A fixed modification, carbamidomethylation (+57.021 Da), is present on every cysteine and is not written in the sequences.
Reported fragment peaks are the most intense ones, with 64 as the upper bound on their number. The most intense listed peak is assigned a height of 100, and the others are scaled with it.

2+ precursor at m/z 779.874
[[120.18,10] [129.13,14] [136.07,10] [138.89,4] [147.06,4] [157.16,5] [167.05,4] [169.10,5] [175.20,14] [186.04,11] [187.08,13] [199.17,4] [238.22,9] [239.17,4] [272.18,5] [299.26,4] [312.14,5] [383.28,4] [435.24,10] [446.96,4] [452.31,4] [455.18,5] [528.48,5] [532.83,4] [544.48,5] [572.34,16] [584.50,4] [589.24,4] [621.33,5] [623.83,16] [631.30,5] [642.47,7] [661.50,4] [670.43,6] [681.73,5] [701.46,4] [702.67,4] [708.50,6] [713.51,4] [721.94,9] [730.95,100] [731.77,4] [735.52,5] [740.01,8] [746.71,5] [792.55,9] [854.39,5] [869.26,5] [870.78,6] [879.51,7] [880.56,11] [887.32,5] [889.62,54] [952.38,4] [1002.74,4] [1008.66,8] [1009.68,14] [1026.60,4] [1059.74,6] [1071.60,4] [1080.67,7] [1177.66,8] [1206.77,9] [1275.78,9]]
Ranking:
#1 KGS[+79.9663]FGLPGQGDFLR	very strong, 99%
Elemental formula: C67H104N19O22P
Theoretical neutral mass: 1557.7341 Da
Share of listed intensity explained: 50%
Source protein: Membrane-associated phosphatidylinositol transfer protein 2 (PITPNM2, Q9BZ72)
Location: 1275-1288
Protein's organism: Homo sapiens
Peak assignments:
- 120.18: immonium F
- 157.16: y1-H2O
- 175.20: y1
- 435.24: y3
- 572.34: b6-H3PO4
- 642.47: a6
- 670.43: b6
- 730.95: parent-H3PO4 2+
- 735.52: y6
- 792.55: y7
- 889.62: y8
- 1002.74: y9
- 1009.68: b10
- 1026.60: b11-H3PO4
- 1059.74: y10
- 1206.77: y11
- 1275.78: y12-H3PO4

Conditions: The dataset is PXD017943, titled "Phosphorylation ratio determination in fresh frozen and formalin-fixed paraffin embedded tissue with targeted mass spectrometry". The sample is from Homo sapiens. Conditions of this sample: material: fresh frozen brain tissue; clinical group: glioblastoma multiforme. MS used: Orbitrap Fusion Lumos. The fragment scans are low resolution (about ±0.5 m/z).